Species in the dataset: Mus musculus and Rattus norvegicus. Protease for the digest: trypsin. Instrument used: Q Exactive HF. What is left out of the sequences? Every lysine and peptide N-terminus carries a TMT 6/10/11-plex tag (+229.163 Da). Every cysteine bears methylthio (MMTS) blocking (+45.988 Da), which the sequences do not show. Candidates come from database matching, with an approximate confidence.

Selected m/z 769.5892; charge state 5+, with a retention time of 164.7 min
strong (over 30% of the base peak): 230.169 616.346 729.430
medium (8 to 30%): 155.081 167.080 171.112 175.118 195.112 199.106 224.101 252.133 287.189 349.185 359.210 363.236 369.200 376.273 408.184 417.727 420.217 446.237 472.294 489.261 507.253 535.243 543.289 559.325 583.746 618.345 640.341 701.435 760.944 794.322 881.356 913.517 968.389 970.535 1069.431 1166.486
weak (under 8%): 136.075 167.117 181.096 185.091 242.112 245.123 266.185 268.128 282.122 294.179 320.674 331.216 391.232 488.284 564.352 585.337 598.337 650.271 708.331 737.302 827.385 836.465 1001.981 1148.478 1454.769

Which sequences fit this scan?
ELSGLPSGPSVGSGPPPPPPGPPPPPVPTSSGSDDSASR
Posterior probability: 99%

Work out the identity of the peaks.
155.081 -> int GP, 167.080 -> int PS-18, 167.117 -> int PP-28, 171.112 -> int GL, 175.118 -> y1, 181.096 -> int PT-18, 185.091 -> int PS, 195.112 -> int PP, 199.106 -> int PT, 224.101 -> int PSG-18, 230.169 -> cleaved tag, 242.112 -> int PSG, 245.123 -> y2-17, 252.133 -> int GPP, 268.128 -> y5^2, 294.179 -> int PPV, 331.216 -> a1, 349.185 -> int GPPP, 359.210 -> b1, 391.232 -> int PPPV, 420.217 -> y4, 446.237 -> int PPPPG, 472.294 -> b2, 488.284 -> int PPPPV, 535.243 -> y5, 543.289 -> int PPPPPG, 559.325 -> b3, 583.746 -> y12^2, 585.337 -> int PPPPPV, 598.337 -> b4-18, 616.346 -> b4, 650.271 -> y6, 701.435 -> a5, 729.430 -> b5, 737.302 -> y7, 794.322 -> y8, 827.385 -> y17^2, 881.356 -> y9, 913.517 -> b7, 968.389 -> y10, 970.535 -> b8, 1069.431 -> y11, 1148.478 -> y12-18, 1166.486 -> y12, 1454.769 -> b14

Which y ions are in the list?
y1, y4, y5, y6, y7, y8, y9, y10, y11, y12 and y17.

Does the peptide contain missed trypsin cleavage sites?
None.

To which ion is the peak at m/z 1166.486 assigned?
m/z 1166.486 is identified as y12, representing the last 12 residues (PTSSGSDDSASR), charge 1+.